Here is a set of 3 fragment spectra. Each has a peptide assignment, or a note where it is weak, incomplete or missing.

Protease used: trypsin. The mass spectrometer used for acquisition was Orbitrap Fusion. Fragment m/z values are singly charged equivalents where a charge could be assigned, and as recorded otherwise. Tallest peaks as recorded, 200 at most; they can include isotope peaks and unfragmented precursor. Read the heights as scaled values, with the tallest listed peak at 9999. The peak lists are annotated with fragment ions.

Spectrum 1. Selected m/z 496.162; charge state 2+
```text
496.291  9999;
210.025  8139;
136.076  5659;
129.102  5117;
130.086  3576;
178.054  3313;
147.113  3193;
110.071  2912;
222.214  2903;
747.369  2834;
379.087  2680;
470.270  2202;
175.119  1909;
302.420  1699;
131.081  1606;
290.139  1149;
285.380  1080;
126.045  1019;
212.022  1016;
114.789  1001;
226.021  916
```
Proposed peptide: no peptide assigned

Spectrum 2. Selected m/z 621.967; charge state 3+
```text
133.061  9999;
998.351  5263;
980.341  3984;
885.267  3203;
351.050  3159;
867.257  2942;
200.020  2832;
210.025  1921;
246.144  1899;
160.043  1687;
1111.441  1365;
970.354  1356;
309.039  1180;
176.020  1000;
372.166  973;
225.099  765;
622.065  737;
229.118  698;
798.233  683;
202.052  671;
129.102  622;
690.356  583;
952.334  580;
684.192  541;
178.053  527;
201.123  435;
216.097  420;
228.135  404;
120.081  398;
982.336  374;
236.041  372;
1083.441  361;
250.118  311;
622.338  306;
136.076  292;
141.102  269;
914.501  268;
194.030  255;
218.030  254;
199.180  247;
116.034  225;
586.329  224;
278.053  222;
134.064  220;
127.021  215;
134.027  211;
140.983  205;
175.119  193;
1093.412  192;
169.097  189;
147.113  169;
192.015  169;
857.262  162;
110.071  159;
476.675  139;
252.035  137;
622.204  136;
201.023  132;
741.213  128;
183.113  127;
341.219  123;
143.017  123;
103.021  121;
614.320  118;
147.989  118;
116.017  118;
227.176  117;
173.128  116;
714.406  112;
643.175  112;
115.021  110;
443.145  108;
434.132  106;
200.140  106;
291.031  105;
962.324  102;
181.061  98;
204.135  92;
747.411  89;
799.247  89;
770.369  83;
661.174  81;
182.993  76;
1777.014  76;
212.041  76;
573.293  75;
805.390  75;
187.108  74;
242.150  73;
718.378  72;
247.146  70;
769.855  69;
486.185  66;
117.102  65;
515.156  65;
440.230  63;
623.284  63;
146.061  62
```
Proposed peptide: no confident match

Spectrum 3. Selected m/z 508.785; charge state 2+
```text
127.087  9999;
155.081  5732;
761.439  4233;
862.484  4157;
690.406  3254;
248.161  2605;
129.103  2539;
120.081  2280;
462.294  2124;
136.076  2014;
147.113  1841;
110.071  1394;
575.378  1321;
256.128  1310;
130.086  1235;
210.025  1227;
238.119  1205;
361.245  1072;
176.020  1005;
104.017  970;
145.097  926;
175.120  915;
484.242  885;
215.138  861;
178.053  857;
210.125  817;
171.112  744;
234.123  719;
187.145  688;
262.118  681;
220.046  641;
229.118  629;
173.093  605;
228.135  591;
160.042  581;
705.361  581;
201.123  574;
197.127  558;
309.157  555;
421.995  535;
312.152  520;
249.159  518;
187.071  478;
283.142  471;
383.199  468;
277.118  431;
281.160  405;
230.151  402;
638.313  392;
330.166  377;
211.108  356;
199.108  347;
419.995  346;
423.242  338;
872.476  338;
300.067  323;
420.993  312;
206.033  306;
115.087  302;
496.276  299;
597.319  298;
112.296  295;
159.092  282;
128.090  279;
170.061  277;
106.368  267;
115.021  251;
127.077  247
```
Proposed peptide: none found